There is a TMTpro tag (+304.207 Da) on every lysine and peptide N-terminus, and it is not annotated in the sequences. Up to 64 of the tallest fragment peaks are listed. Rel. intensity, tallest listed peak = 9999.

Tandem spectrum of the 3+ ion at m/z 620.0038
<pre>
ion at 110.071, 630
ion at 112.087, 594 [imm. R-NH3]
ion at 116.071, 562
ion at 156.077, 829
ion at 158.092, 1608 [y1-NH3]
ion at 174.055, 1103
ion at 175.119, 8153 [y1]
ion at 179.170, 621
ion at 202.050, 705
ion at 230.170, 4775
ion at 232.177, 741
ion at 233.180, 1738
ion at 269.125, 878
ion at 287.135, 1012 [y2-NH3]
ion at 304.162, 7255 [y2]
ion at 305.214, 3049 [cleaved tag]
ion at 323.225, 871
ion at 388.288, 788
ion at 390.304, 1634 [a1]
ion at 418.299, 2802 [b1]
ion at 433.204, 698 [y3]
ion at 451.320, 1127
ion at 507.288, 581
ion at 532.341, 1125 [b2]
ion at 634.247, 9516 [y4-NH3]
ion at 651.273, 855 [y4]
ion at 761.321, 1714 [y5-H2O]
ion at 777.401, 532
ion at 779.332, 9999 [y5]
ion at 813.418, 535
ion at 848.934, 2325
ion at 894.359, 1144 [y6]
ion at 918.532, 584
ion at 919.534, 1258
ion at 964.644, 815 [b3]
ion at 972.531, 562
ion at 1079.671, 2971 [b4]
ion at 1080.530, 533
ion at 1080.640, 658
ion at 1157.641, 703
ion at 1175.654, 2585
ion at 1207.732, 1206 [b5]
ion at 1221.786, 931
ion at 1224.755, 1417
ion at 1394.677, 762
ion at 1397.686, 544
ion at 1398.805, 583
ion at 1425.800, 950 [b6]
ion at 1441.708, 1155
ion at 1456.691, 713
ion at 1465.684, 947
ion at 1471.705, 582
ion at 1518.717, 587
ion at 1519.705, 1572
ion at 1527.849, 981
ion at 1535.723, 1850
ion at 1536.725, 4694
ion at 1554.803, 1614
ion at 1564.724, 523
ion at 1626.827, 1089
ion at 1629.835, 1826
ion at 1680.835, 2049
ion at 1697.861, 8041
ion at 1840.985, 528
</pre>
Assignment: LNKDQW[Dioxidation]EER
Est. probability: 90%
Also possible: none
Modifications: dioxidation on W6
Monoisotopic mass: 1856.9878 Da
Precursor error: +1.0 ppm
Cleavages seen: 8 of 8
Protein match: Moesin (Msn, P26041)

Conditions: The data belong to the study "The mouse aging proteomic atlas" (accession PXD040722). The sample was taken from Mus musculus. Recorded for this sample: strain: C57BL/6J; genotype: wild type; mixed in run: ages 6, 15, 24 and 30 months. Protease for the digest: trypsin. Measurements were performed with Orbitrap Fusion Lumos as the instrument.